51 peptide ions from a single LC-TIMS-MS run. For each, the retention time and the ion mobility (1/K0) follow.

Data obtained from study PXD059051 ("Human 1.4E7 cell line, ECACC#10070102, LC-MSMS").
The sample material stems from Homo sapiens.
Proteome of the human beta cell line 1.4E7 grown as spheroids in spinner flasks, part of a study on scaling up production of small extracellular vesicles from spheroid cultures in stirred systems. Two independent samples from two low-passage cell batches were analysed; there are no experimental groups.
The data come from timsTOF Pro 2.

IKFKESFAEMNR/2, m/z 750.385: 18.8 min, 1/K0 0.991
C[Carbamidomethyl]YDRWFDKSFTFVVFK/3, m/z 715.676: 38.9 min, 1/K0 0.878
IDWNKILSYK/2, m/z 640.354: 35.0 min, 1/K0 0.944
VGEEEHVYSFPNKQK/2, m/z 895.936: 13.5 min, 1/K0 1.056
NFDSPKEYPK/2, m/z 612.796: 10.8 min, 1/K0 0.959
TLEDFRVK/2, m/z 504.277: 17.2 min, 1/K0 0.843
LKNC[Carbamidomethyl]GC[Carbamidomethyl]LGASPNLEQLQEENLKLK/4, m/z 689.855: 29.1 min, 1/K0 0.935
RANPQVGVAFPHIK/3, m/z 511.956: 21.3 min, 1/K0 0.834
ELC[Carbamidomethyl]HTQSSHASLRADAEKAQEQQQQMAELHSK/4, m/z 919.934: 15.4 min, 1/K0 1.075
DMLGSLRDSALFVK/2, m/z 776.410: 37.4 min, 1/K0 1.063
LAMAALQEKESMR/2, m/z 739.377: 19.7 min, 1/K0 1.038
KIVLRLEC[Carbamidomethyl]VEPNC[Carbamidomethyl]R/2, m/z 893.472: 22.8 min, 1/K0 1.106
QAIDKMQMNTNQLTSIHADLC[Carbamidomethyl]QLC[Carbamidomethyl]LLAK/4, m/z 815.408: 39.5 min, 1/K0 0.984
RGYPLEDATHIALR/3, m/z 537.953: 25.8 min, 1/K0 0.854
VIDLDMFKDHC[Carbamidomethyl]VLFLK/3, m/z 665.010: 39.3 min, 1/K0 0.914
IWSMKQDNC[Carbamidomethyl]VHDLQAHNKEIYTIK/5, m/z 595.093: 22.8 min, 1/K0 0.855
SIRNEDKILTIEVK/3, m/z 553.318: 22.3 min, 1/K0 0.836
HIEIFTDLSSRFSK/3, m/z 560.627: 32.0 min, 1/K0 0.865
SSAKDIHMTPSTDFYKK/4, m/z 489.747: 15.0 min, 1/K0 0.778
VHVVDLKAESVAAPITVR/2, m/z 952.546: 26.2 min, 1/K0 1.182
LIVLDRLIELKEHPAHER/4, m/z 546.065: 31.3 min, 1/K0 0.851
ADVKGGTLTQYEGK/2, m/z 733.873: 12.6 min, 1/K0 0.979
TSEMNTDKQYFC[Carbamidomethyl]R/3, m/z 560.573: 14.6 min, 1/K0 0.795
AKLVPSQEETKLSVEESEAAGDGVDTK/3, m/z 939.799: 20.8 min, 1/K0 1.021
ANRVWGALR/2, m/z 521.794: 16.8 min, 1/K0 0.848
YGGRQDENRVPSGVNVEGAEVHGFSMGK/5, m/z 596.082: 23.4 min, 1/K0 0.897
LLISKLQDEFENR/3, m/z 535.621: 32.5 min, 1/K0 0.779
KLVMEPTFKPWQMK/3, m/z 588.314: 29.7 min, 1/K0 0.868
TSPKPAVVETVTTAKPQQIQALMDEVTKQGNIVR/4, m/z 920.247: 37.6 min, 1/K0 1.145
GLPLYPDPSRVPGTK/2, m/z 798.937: 26.5 min, 1/K0 1.027
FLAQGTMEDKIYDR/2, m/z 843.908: 23.2 min, 1/K0 1.109
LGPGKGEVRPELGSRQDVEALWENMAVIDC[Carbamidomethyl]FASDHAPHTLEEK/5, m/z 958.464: 40.6 min, 1/K0 1.122
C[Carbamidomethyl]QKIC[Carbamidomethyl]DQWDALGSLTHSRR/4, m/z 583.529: 27.0 min, 1/K0 0.862
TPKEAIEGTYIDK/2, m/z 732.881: 15.8 min, 1/K0 0.984
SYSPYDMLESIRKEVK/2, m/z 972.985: 36.8 min, 1/K0 1.129
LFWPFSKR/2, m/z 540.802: 34.7 min, 1/K0 0.875
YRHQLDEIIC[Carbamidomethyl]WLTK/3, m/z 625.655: 39.6 min, 1/K0 0.809
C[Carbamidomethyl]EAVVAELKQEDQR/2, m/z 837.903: 18.0 min, 1/K0 1.107
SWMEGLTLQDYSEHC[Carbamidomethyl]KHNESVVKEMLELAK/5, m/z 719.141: 37.9 min, 1/K0 0.953
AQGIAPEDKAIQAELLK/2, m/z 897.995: 28.8 min, 1/K0 1.126
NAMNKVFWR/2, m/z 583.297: 22.0 min, 1/K0 0.901
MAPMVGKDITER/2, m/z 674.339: 16.3 min, 1/K0 0.994
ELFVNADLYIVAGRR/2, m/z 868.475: 36.2 min, 1/K0 1.146
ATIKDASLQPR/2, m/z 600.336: 11.0 min, 1/K0 0.921
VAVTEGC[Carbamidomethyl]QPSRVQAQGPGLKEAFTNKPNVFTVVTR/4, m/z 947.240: 30.1 min, 1/K0 1.099
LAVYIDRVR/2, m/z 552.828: 20.2 min, 1/K0 0.907
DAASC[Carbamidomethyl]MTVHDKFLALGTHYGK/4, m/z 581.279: 26.7 min, 1/K0 0.844
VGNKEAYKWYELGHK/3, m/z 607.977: 18.0 min, 1/K0 0.844
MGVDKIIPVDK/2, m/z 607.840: 22.5 min, 1/K0 0.906
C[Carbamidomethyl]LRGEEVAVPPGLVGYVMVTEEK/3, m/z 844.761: 39.0 min, 1/K0 1.111
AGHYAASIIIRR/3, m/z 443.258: 15.3 min, 1/K0 0.758